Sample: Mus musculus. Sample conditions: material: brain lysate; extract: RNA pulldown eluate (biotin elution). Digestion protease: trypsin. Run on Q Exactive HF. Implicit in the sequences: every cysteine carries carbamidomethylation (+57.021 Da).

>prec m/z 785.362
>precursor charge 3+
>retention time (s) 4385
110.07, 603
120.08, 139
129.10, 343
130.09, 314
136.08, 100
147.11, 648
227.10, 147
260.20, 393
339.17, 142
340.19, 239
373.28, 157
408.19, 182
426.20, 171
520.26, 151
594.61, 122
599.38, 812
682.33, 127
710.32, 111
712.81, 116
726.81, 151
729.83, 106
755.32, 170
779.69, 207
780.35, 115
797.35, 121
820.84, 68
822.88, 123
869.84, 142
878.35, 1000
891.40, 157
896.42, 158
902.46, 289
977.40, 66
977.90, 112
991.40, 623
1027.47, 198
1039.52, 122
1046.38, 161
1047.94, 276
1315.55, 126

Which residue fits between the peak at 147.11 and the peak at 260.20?
The gap amounts to 113.09; the matching residue is leucine or isoleucine (L/I) at residue mass 113.08.

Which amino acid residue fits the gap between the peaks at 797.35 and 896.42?
Delta = 99.07; match: valine (V) (residue mass 99.07).

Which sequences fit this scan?
[-17.0265]-QLNSFHSVMCQHGMDPELIK
Conf.: very high, 99%

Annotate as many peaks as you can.
| m/z | ion |
|---|---|
| 147.11 | y1 +K |
| 260.20 | y2 +I |
| 373.28 | y3 +L |
| 599.38 | y5 +PE |
| 902.46 | y8 +GMD |
| 1039.52 | y9 +H |
| 520.26 | y9++ |
| 729.83 | y12++ +MCQ |
| 822.88 | y14++ +SV |
| 891.40 | y15++ +H |
| 339.17 | b3 +[-17.0265]-QLN |
| 426.20 | b4 +S |
| 710.32 | b6 +FH |
| 797.35 | b7 +S |
| 896.42 | b8 +V |
| 1027.47 | b9 +M |
| 1315.55 | b11 +CQ |
| 726.81 | b12++ +H |
| 755.32 | b13++ +G |
| 820.84 | b14++ +M |
| 878.35 | b15++ +D |
| 991.40 | b17++ +PE |
| 1047.94 | b18++ +L |
| 129.10 | y1-H2O |
| 130.09 | y1-NH3 |
| 408.19 | b4-H2O |
| 869.84 | b15-NH3++ |
| 682.33 | a6 |
| 779.69 | parent-NH3+++ |
| 227.10 | internal-PE |
| 340.19 | internal-PEL |
| 110.07 | imm(H) |
| 120.08 | imm(F) |